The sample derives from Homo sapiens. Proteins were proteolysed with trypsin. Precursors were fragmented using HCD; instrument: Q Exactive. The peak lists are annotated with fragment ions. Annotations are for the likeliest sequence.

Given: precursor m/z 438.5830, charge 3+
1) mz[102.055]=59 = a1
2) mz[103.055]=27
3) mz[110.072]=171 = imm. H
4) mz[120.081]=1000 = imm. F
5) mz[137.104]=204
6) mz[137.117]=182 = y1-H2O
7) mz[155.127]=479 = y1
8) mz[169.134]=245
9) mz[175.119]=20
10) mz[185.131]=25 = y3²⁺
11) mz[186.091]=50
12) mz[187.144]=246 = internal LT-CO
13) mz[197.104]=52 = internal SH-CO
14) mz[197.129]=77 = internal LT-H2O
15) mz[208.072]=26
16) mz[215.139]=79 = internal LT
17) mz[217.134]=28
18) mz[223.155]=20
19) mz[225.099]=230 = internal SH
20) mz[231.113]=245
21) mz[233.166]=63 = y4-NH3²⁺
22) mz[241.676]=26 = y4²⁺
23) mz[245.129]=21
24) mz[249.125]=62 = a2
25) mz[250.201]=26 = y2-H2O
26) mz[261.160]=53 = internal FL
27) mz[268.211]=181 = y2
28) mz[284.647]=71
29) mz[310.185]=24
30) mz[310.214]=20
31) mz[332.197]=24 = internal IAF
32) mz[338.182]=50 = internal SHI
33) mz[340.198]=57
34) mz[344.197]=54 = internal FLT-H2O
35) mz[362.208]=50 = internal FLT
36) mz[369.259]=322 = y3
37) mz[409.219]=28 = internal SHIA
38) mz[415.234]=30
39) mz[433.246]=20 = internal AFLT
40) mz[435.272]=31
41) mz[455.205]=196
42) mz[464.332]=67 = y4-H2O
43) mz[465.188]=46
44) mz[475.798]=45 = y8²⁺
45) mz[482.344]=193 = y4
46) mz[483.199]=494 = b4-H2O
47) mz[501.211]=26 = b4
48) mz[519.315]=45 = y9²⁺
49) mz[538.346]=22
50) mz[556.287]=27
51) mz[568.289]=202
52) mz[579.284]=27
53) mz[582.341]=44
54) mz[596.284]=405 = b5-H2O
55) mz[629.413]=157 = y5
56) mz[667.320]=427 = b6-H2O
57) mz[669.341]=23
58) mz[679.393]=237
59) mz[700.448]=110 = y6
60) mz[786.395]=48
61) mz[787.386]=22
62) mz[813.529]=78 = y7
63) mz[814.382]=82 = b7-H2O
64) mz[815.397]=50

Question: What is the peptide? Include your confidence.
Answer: EFSHIAFLTIK(+8.01)
Estimated probability: 99%

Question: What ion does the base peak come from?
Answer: Peak m/z 120.081 -> imm. F: the immonium ion of phenylalanine.